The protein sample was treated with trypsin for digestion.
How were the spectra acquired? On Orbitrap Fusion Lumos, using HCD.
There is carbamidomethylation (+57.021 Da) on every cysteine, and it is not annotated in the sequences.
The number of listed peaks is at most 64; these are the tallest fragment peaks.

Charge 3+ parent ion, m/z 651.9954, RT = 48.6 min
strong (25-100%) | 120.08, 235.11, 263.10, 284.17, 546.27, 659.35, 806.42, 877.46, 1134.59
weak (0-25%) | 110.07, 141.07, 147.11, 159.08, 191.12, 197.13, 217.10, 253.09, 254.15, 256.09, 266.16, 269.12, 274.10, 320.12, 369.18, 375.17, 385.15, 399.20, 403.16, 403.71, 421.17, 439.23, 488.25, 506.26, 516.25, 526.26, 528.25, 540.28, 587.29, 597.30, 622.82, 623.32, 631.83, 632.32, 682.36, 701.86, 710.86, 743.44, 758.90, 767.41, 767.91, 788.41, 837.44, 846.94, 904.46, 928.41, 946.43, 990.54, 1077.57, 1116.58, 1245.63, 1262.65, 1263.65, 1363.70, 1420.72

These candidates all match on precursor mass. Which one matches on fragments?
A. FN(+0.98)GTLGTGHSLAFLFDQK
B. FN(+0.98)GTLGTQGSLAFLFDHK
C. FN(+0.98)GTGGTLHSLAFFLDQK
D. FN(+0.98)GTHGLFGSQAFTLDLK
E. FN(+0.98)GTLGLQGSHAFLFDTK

Candidate B, FN(+0.98)GTLGTQGSLAFLFDHK. Matches (b and y ions) = 11 for A, 22 for B, 5 for C, 5 for D and 9 for E.

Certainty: 0.98
Peaks accounted for: 147.11 (y(1)); 284.17 (y(2)); 399.20 (y(3)); 546.27 (y(4)); 659.35 (y(5)); 806.42 (y(6)); 403.71 (y(6)²⁺); 877.46 (y(7)); 439.23 (y(7)²⁺); 990.54 (y(8)); 1077.57 (y(9)); 1134.59 (y(10)); 1262.65 (y(11)); 631.83 (y(11)²⁺); 1363.70 (y(12)); 682.36 (y(12)²⁺); 1420.72 (y(13)); 710.86 (y(13)²⁺); 767.41 (y(14)²⁺); 263.10 (b(2)); 320.12 (b(3)); 421.17 (b(4)); 266.16 (y(2)-H2O); 528.25 (y(4)-H2O); 788.41 (y(6)-H2O); 1116.58 (y(10)-H2O); 1245.63 (y(11)-NH3); 622.82 (y(11)-H2O²⁺); 623.32 (y(11)-NH3²⁺); 701.86 (y(13)-H2O²⁺); 837.44 (y(16)-H2O²⁺); 403.16 (b(4)-H2O); 516.25 (b(5)-H2O); 946.43 (b(10)-H2O); 235.11 (a(2)); 141.07 (GT-H2O internal); 159.08 (GT internal); 253.09 (DH internal); 256.09 (N(+0.98)GT-H2O internal); 274.10 (N(+0.98)GT internal); 110.07 (imm(H)); 120.08 (imm(F)); 767.91 (y(14)²⁺ 13C); 1263.65 (y(11) 13C)